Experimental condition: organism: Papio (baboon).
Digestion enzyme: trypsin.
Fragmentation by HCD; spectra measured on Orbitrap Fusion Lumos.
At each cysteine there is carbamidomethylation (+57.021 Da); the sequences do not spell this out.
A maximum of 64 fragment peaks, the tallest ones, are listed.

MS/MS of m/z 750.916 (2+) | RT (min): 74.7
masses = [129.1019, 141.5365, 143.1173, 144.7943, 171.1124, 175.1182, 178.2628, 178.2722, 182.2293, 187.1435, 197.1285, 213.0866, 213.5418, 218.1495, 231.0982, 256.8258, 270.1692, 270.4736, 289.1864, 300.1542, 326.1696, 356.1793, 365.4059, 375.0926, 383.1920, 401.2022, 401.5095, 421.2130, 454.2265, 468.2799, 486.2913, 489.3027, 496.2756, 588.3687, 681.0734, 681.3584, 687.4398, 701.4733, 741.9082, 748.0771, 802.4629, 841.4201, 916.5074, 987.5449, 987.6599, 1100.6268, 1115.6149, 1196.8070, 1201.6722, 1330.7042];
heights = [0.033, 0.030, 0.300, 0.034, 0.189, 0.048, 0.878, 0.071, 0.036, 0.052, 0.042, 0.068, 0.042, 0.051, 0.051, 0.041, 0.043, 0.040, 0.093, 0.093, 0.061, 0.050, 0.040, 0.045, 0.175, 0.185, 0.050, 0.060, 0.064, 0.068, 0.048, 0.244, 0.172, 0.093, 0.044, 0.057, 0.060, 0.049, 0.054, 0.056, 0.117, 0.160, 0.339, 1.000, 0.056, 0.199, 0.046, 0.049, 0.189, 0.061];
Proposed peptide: GLETIANDVVSLAAK - 0.99
Elemental formula: C65H113N17O23; Share of listed intensity explained: 61%; Bonds covered: 11 of 14; Source protein: Acetyltransferase component of pyruvate dehydrogenase complex (DLAT, A0A096N7S5); Position in protein: 533-547; Observed mass: 1499.817 Da
Fragment matches:
* 129.10 = y1-H2O
* 143.12 = a2
* 171.11 = b2
* 213.09 = int ET-H2O
* 218.15 = y2
* 231.10 = int ET
* 289.19 = y3
* 300.15 = b3
* 383.19 = b4-H2O
* 401.20 = b4
* 489.30 = y5
* 496.28 = b5-H2O
* 588.37 = y6
* 681.36 = b7-H2O
* 687.44 = y7
* 741.91 = p-H2O^2
* 802.46 = y8
* 916.51 = y9
* 987.54 = y10
* 1100.63 = y11
* 1201.67 = y12